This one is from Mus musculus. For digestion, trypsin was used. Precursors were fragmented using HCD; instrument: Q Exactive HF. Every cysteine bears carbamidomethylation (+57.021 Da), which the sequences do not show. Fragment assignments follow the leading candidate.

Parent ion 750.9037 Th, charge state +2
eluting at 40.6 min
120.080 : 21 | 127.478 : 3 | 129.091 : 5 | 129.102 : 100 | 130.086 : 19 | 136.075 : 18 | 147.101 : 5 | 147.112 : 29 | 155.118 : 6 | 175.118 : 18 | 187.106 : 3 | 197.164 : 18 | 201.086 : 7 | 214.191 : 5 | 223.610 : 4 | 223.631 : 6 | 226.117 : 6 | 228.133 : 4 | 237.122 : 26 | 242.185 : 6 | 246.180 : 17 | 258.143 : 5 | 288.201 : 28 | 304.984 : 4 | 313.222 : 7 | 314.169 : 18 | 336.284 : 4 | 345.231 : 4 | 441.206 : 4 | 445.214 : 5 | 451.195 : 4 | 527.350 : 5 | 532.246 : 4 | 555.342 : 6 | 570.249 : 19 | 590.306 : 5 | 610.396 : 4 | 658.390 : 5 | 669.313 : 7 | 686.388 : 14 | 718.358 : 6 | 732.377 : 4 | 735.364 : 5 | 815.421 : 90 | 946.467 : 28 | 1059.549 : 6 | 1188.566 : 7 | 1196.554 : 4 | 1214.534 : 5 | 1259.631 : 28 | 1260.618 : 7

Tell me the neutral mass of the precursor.
By the relation M = (m/z − 1.00728) × 2, M is 1499.793 Da.

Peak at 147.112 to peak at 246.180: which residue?
The step is 99.068; valine (V) has residue mass 99.068 and matches it.

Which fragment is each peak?
ion	m/z
y1-H2O	129.102
y1-NH3	130.086
y1	147.112
a2	214.191
internal PGA	226.117
b2	242.185
y2	246.180
b3	313.222
internal IAE	314.169
internal PGASGA	441.206
a5	527.350
b5	555.342
y6	590.306
a6	658.390
b6	686.388
y9	815.421
y10	946.467
y11	1059.549
y13	1259.631

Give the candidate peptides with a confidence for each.
KIAELMPGASGAEVK [almost certain]

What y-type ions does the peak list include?
y1, y2, y6, y9, y10, y11 and y13.

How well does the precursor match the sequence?
The calculated m/z comes out at 750.9082, for an error of -5.9 ppm.